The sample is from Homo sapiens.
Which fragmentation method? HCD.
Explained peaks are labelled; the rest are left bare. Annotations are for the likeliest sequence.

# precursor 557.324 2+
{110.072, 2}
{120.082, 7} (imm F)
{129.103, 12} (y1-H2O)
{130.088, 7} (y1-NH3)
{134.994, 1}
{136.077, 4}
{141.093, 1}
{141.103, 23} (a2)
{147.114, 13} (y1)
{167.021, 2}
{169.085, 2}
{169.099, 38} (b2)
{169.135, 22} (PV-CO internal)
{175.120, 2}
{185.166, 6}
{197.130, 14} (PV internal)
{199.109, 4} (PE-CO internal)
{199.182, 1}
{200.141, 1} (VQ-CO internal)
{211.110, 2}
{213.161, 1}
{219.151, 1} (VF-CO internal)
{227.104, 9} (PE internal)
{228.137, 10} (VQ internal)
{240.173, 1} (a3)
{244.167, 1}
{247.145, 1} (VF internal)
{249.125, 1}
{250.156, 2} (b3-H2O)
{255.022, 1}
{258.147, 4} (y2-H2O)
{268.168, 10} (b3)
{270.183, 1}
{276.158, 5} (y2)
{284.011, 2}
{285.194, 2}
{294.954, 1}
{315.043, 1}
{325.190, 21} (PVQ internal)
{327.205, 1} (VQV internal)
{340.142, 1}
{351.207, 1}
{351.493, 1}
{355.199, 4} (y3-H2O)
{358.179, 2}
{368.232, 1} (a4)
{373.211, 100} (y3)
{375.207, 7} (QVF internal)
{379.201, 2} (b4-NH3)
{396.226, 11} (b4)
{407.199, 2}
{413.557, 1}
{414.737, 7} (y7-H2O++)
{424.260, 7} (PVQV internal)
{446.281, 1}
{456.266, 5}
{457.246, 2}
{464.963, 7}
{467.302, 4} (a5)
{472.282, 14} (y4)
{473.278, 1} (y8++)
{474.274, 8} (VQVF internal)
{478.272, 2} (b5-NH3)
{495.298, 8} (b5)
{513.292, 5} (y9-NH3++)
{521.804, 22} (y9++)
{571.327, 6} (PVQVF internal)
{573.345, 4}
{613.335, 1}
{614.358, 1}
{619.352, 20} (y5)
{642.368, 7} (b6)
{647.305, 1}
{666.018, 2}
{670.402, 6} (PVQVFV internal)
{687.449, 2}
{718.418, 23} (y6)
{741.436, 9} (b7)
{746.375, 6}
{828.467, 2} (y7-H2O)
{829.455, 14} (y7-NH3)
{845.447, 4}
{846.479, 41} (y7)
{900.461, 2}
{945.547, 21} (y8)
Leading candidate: APVQVFVPEK
Match probability: 99%
Other contenders: none in contention
Theoretical neutral mass: 1112.6230 Da
Intensity explained: 87%
Cleavages seen: 9 of 9
Protein match: Innate immunity activator protein (INAVA, Q3KP66)
Taxon: Homo sapiens
Neutral mass: 1112.633 Da
Stretches of unproven order: none